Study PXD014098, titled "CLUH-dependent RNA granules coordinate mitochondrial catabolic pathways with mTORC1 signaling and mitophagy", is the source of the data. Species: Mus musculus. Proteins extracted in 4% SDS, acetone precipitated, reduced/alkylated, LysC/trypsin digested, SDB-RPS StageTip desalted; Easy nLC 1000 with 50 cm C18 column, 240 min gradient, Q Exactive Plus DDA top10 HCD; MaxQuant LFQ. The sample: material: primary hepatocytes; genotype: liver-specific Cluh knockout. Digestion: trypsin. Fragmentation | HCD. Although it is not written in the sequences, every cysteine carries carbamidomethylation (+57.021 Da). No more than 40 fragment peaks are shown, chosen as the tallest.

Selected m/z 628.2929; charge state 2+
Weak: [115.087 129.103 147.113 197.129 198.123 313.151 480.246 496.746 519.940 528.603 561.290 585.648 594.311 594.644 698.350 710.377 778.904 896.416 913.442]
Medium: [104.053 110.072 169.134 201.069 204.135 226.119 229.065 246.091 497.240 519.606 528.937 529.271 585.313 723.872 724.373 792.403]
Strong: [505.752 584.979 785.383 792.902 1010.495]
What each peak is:
y1 147.11
y2 204.14
y4 480.25
y6 698.35
y7 785.38
y8 913.44
y9 1010.50
y9++ 505.75
b2 246.09
y1-H2O 129.10
y8-NH3 896.42
y9-H2O++ 496.75
y9-NH3++ 497.24
b2-NH3 229.07
internal-PQ-CO 198.12
internal-PQ 226.12
internal-PQS 313.15
M immonium 104.05
First choice: MNPQSAFFQ[+0.9840]GK 0.98
Share of listed intensity explained: 52%; Backbone bonds with an ion: 7 of 10; From protein: Sterol carrier protein 2 (Scp2, P32020); Species: Mus musculus; Neutral mass: 1254.571 Da; Order taken from the database: M1-N2, A6-F7, F8-Q9